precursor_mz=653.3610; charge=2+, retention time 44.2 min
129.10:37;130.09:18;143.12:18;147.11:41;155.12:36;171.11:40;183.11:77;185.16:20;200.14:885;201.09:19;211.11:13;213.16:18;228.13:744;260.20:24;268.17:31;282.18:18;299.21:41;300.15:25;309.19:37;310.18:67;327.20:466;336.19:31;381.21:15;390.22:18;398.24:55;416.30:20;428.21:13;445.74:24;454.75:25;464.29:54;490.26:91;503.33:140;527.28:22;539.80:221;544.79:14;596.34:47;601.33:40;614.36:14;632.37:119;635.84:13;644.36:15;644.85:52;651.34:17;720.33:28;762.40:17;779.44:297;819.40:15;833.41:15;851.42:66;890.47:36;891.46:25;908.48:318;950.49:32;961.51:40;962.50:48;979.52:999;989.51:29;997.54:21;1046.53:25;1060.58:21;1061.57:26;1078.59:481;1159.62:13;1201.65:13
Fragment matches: {"129.10": "y1-H2O", "130.09": "y1-NH3", "143.12": "internal-VA-CO", "147.11": "y1", "171.11": "internal-VA", "185.16": "internal-LV-CO", "200.14": "a2", "201.09": "internal-AE", "211.11": "b2-NH3", "213.16": "internal-LV", "228.13": "b2", "260.20": "y2", "299.21": "a3", "300.15": "internal-VAE", "309.19": "b3-H2O", "310.18": "b3-NH3", "327.20": "b3", "381.21": "b4-NH3", "390.22": "y6++", "398.24": "b4", "416.30": "y3", "445.74": "y7-H2O++", "454.75": "y7++", "490.26": "y8++", "503.33": "y4", "527.28": "b5", "539.80": "y9++", "596.34": "y10++", "614.36": "y5-H2O", "632.37": "y5", "644.36": "prec-H2O++", "644.85": "prec-NH3++", "779.44": "y6", "890.47": "y7-H2O", "891.46": "y7-NH3", "908.48": "y7", "961.51": "y8-H2O", "962.50": "y8-NH3", "979.52": "y8", "1046.53": "b9", "1060.58": "y9-H2O", "1061.57": "y9-NH3", "1078.59": "y9", "1159.62": "b10"}
Candidate peptides:
  NLVAEFESRLK (confidence 99%)
Theoretical neutral mass: 1304.7089 Da
Error: -1.1 ppm
Neutral mass: 1304.707 Da
Order taken from the database: none

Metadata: Sample conditions: run type: standard. The spectra were recorded with HCD fragmentation. No biological sample was used; the peptides were synthesised.